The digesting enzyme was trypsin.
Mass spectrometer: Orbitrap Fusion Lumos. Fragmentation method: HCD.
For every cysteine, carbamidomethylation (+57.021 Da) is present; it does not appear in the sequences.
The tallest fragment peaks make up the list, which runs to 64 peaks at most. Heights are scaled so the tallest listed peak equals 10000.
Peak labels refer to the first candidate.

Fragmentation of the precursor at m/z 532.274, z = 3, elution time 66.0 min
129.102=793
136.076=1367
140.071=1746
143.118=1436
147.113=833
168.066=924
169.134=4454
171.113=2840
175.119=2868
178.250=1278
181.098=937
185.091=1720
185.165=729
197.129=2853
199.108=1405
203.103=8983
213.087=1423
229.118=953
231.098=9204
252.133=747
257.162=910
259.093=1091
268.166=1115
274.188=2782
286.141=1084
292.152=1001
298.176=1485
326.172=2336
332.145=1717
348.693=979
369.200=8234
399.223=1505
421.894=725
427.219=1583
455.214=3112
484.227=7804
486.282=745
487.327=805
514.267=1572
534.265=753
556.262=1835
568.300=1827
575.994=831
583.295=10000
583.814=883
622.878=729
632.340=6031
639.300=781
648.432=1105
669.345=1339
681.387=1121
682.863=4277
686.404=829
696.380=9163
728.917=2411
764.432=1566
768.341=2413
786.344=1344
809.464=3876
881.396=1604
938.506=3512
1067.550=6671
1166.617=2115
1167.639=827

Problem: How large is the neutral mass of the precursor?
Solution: The calculation (m/z − 1.00728) × 3 returns 1593.800 Da.

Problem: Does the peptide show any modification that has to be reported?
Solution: Modifications to report: none.

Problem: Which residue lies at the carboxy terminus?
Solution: Arginine (R)

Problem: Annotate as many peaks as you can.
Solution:
175.119	y(1) +R
369.200	y(3) +GH
484.227	y(4) +D
583.295	y(5) +V
292.152	y(5)++
696.380	y(6) +L
348.693	y(6)++
809.464	y(7) +I
938.506	y(8) +E
1067.550	y(9) +E
1166.617	y(10) +V
583.814	y(10)++
632.340	y(11)++ +P
421.894	y(11)+++
682.863	y(12)++ +T
231.098	b(2) +TE
332.145	b(3) +T
213.087	b(2)-H2O
639.300	b(6)-H2O
768.341	b(7)-H2O
203.103	a(2)
169.134	internal PV-CO
171.113	internal TP-CO
181.098	internal TP-H2O
197.129	internal PV
199.108	internal TP
229.118	internal VE
259.093	internal EE
298.176	internal TPV
326.172	internal PVE
427.219	internal ETPV
455.214	internal PVEE
568.300	internal PVEEI
681.387	internal PVEEIL

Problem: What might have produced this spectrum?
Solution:
#1 TETPVEEILVDGHR: 99%